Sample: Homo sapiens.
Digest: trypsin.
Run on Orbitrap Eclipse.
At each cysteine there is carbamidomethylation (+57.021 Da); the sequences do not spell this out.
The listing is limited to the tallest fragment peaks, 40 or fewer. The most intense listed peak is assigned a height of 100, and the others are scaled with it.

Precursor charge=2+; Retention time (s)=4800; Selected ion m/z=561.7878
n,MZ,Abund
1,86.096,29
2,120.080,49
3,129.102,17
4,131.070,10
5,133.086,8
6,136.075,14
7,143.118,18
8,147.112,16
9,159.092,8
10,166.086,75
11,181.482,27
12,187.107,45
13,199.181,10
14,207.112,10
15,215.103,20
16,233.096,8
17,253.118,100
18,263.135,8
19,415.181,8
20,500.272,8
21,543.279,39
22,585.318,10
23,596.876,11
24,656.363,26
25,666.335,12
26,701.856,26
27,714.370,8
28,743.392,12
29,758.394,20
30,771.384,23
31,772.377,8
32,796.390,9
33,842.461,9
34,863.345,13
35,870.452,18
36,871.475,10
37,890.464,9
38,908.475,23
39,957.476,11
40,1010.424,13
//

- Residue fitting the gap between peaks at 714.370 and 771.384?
  The distance between the peaks is 57.014, which fits the residue mass of glycine (G), 57.021.

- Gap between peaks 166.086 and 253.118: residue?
  The spacing of 87.032 matches serine (S), whose residue mass is 87.032.

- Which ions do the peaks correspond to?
  y1	166.09
y2	253.12
y8	908.48
b2	215.10
b5	585.32
b6	714.37
b7	771.38
b8	870.45
b9	957.48
y8-H2O	890.46
a2	187.11
a7	743.39
a8	842.46
int. EEGV	415.18
int. LKEE	500.27
immonium L/I	86.10
immonium F	120.08

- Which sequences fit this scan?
  DVLKEEGVSF (0.99)

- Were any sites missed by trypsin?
  Uncut after K4; total 1.

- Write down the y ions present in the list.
  y1, y2 and y8.

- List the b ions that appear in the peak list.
  b2, b5, b6, b7, b8 and b9.